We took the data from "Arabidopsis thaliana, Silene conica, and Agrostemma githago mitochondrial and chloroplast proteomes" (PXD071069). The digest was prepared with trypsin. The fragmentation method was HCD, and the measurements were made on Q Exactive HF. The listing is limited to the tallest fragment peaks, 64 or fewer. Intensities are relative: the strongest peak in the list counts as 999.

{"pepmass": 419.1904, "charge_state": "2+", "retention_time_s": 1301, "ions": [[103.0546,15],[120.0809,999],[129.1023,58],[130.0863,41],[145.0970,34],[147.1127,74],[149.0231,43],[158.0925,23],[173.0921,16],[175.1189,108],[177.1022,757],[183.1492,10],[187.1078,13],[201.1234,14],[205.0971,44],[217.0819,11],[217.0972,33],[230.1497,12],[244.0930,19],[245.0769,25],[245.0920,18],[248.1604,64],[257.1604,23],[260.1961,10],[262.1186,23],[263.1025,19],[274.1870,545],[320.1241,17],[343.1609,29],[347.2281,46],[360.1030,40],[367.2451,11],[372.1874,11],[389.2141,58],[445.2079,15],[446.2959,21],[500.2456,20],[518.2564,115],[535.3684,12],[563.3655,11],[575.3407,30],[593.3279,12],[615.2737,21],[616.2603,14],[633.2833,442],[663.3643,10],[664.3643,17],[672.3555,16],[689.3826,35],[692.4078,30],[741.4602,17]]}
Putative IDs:
1. GFDEDVR, near certain
PTMs: none
Formula: C35H52N10O14
Precursor mass error: -0.2 ppm
Explained intensity: 80%
Bonds covered: 5 of 6
Neutral mass: 836.366 Da
Fragment matches:
120.0809: Imm-F
158.0925: y(1)-NH3
175.1189: y(1)
177.1022: a(2)
205.0971: b(2)
217.0819: internal DE-CO
245.0769: internal DE
257.1604: y(2)-NH3
263.1025: internal FD
274.1870: y(2)
320.1241: b(3)
360.1030: internal DED
372.1874: y(3)-NH3
389.2141: y(3)
500.2456: y(4)-H2O
518.2564: y(4)
615.2737: y(5)-H2O
616.2603: y(5)-NH3
633.2833: y(5)